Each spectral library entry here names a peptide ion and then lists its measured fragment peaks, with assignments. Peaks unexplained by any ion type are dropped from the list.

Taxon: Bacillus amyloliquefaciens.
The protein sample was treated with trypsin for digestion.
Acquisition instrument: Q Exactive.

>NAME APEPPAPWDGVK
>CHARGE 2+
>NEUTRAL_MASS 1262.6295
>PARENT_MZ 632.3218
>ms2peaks
#1 Peak: 483.755, Intensity: 100 y9²⁺
#2 Peak: 966.501, Intensity: 92 y9
#3 Peak: 869.445, Intensity: 58 y8
#4 Peak: 141.102, Intensity: 55 a2
#5 Peak: 169.097, Intensity: 51 b2
#6 Peak: 701.359, Intensity: 51 y6
#7 Peak: 227.102, Intensity: 46 internal PE
#8 Peak: 961.455, Intensity: 33 b9
#9 Peak: 298.140, Intensity: 25 b3
#10 Peak: 664.311, Intensity: 24 internal PPAPWD
#11 Peak: 303.203, Intensity: 14 y3
#12 Peak: 102.055, Intensity: 12 E immonium
#13 Peak: 199.107, Intensity: 11 internal PE-CO
#14 Peak: 435.228, Intensity: 9 y8²⁺
#15 Peak: 772.405, Intensity: 8 y7
#16 Peak: 130.086, Intensity: 8 y1-NH3
#17 Peak: 280.128, Intensity: 8 b3-H2O
#18 Peak: 147.112, Intensity: 7 y1
Probability correct: 0.99

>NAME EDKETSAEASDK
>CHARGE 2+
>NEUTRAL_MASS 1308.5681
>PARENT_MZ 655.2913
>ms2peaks
#1 Peak: 129.103, Intensity: 100 y1-H2O
#2 Peak: 808.363, Intensity: 68 y8
#3 Peak: 937.404, Intensity: 49 y9
#4 Peak: 646.286, Intensity: 42 parent-H2O²⁺
#5 Peak: 707.312, Intensity: 39 y7
#6 Peak: 147.113, Intensity: 27 y1
#7 Peak: 262.139, Intensity: 24 y2
#8 Peak: 484.203, Intensity: 21 b4-H2O
#9 Peak: 533.261, Intensity: 20 y10²⁺
#10 Peak: 420.207, Intensity: 19 y4
#11 Peak: 349.172, Intensity: 18 y3
#12 Peak: 919.395, Intensity: 10 y9-H2O
#13 Peak: 130.087, Intensity: 8 y1-NH3
#14 Peak: 620.290, Intensity: 8 y6
#15 Peak: 244.130, Intensity: 7 y2-H2O
#16 Peak: 790.346, Intensity: 6 y8-H2O
#17 Peak: 549.248, Intensity: 6 y5
#18 Peak: 502.213, Intensity: 5 b4
Probability correct: 0.99